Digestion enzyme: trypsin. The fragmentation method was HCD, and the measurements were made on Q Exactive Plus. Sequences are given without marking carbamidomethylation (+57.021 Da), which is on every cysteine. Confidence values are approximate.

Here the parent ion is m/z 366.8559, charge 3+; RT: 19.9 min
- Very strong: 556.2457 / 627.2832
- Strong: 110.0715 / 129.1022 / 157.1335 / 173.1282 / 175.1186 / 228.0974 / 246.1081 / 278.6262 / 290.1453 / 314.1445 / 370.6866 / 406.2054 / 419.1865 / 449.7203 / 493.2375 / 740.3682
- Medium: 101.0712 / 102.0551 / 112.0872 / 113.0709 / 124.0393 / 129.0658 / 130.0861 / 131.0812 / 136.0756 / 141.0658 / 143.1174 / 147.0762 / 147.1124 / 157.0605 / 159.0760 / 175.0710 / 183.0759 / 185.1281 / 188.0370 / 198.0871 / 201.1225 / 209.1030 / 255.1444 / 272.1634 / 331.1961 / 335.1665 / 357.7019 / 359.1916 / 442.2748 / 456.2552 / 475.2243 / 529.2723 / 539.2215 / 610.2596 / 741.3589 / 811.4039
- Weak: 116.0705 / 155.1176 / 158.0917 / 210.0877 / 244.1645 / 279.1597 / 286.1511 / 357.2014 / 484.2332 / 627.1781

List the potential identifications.
* ISSAIAHEDR (99%)

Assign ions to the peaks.
102.0551,imm. E
110.0715,imm. H
112.0872,imm. R-NH3
131.0812,int SA-CO
141.0658,int SA-H2O
147.0762,int SS-CO
157.0605,int SS-H2O
157.1335,int AI-CO
158.0917,y1-NH3
159.0760,int SA
173.1282,a2
175.0710,int SS
175.1186,y1
185.1281,int AI
201.1225,b2
209.1030,int AH
228.0974,int SSA-H2O
246.1081,int SSA
278.6262,y4++
290.1453,y2
314.1445,y5++
331.1961,a4
359.1916,b4
370.6866,y6++
406.2054,y7++
419.1865,y3
449.7203,y8++
484.2332,y9-H2O++
493.2375,y9++
539.2215,y4-NH3
556.2457,y4
610.2596,y5-NH3
627.2832,y5
740.3682,y6
811.4039,y7

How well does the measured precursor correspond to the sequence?
Calculation gives m/z 366.8561, hence an error of -0.6 ppm.